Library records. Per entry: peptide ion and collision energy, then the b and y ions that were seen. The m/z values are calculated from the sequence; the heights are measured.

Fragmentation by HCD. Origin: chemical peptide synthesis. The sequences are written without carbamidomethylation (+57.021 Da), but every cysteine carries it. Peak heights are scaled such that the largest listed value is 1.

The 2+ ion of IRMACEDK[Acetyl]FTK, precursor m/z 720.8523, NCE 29
147.113 -- 0.42 <y1>
248.160 -- 0.64 <y2>
270.192 -- 0.14 <b2>
395.229 -- 0.36 <y3>
472.270 -- 0.06 <b4>
523.742 -- 0.32 <b8(2+)>
565.334 -- 0.58 <y4>
597.276 -- 0.04 <b9(2+)>
647.800 -- 0.23 <b10(2+)>
664.310 -- 0.04 <y10(2+)>
680.361 -- 0.08 <y5>
761.343 -- 0.17 <b6>
876.370 -- 1.00 <b7>
969.435 -- 0.06 <y7>
1040.472 -- 0.06 <y8>
1046.476 -- 0.67 <b8>
1171.512 -- 0.28 <y9>
1193.544 -- 0.69 <b9>
1294.592 -- 0.38 <b10>

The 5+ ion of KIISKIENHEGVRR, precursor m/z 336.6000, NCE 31
175.119 -- 0.51 <y1>
242.186 -- 0.07 <b2>
244.159 -- 0.39 <y4(2+)>
251.809 -- 0.28 <y6(3+)>
289.823 -- 0.05 <y7(3+)>
308.680 -- 0.51 <y5(2+)>
332.837 -- 0.02 <y8(3+)>
355.270 -- 0.03 <b3>
370.532 -- 0.07 <y9(3+)>
377.209 -- 0.30 <y6(2+)>
413.230 -- 0.10 <y10(3+)>
434.231 -- 0.52 <y7(2+)>
442.241 -- 0.20 <y11(3+)>
442.302 -- 0.05 <b4>
479.936 -- 0.03 <y12(3+)>
487.310 -- 0.11 <y4>
498.752 -- 1.00 <y8(2+)>
555.294 -- 0.98 <y9(2+)>
616.353 -- 0.05 <y5>
619.342 -- 0.10 <y10(2+)>
662.858 -- 0.23 <y11(2+)>
753.411 -- 0.02 <y6>

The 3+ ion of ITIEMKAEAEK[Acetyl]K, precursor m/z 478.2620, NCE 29
147.113 -- 0.14 <y1>
215.139 -- 0.52 <b2>
317.218 -- 0.29 <y2>
423.240 -- 0.12 <y7(2+)>
446.261 -- 0.04 <y3>
488.760 -- 0.36 <y8(2+)>
517.298 -- 0.16 <y4>
553.282 -- 0.38 <y9(2+)>
609.824 -- 0.94 <y10(2+)>
646.341 -- 0.18 <y5>
660.347 -- 1.00 <y11(2+)>
717.378 -- 0.48 <y6>
845.473 -- 0.23 <y7>
976.513 -- 0.21 <y8>
1105.556 -- 0.16 <y9>

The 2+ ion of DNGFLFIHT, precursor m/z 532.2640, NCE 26
120.066 -- 0.22 <y1>
230.077 -- 0.65 <b2>
257.124 -- 0.54 <y2>
287.099 -- 0.52 <b3>
315.684 -- 0.03 <y5(2+)>
370.208 -- 0.27 <y3>
417.729 -- 0.03 <y7(2+)>
434.167 -- 0.16 <b4>
472.735 -- 0.01 <b8(2+)>
474.751 -- 0.02 <y8(2+)>
517.277 -- 0.85 <y4>
547.251 -- 0.04 <b5>
630.361 -- 1.00 <y5>
777.429 -- 0.16 <y6>
834.451 -- 0.43 <y7>

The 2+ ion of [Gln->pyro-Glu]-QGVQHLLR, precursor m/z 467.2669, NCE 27
175.119 -- 0.44 <y1>
268.129 -- 0.16 <b3>
269.677 -- 0.33 <y4(2+)>
288.203 -- 0.53 <y2>
333.706 -- 0.14 <y5(2+)>
383.240 -- 0.09 <y6(2+)>
396.188 -- 0.09 <b4>
401.287 -- 0.73 <y3>
411.751 -- 0.03 <y7(2+)>
533.247 -- 0.40 <b5>
538.346 -- 1.00 <y4>
646.331 -- 0.26 <b6>
666.405 -- 0.17 <y5>
759.415 -- 0.15 <b7>

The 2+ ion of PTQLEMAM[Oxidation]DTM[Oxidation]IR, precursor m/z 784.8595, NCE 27
175.119 -- 0.35 <y1>
199.108 -- 0.18 <b2>
327.166 -- 0.88 <b3>
440.250 -- 0.47 <b4>
536.286 -- 0.41 <y4>
569.293 -- 0.59 <b5>
651.313 -- 0.18 <y5>
685.809 -- 0.12 <y11(2+)>
700.333 -- 0.24 <b6>
798.348 -- 0.47 <y6>
869.386 -- 0.94 <y7>
1000.426 -- 0.94 <y8>
1129.469 -- 1.00 <y9>
1242.553 -- 0.65 <y10>
1370.611 -- 0.12 <y11>

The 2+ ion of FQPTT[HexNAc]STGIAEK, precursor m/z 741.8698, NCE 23
276.134 -- 1.00 <b2>
517.298 -- 0.01 <y5>
604.306 -- 0.34 <y10(2+)>
705.378 -- 0.02 <y7>
1009.505 -- 0.01 <y8>
1207.605 -- 0.68 <y10>

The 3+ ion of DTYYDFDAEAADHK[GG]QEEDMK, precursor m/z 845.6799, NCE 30
147.113 -- 0.09 <y1>
217.082 -- 0.21 <b2>
278.153 -- 0.30 <y2>
380.145 -- 0.10 <b3>
393.180 -- 0.09 <y3>
522.223 -- 0.05 <y4>
543.209 -- 0.03 <b4>
579.764 -- 0.04 <y8(2+)>
637.278 -- 0.03 <y9(2+)>
651.265 -- 0.03 <y5>
672.796 -- 0.04 <y10(2+)>
708.315 -- 0.10 <y11(2+)>
772.836 -- 0.08 <y12(2+)>
779.324 -- 0.07 <y6>
808.354 -- 0.25 <y13(2+)>
865.868 -- 0.29 <y14(2+)>
939.402 -- 0.50 <y15(2+)>
996.916 -- 1.00 <y16(2+)>
1021.462 -- 0.08 <y7>
1078.447 -- 0.91 <y17(2+)>
1158.521 -- 0.08 <y8>
1159.979 -- 0.30 <y18(2+)>
1273.548 -- 0.08 <y9>
1344.585 -- 0.07 <y10>
1415.622 -- 0.06 <y11>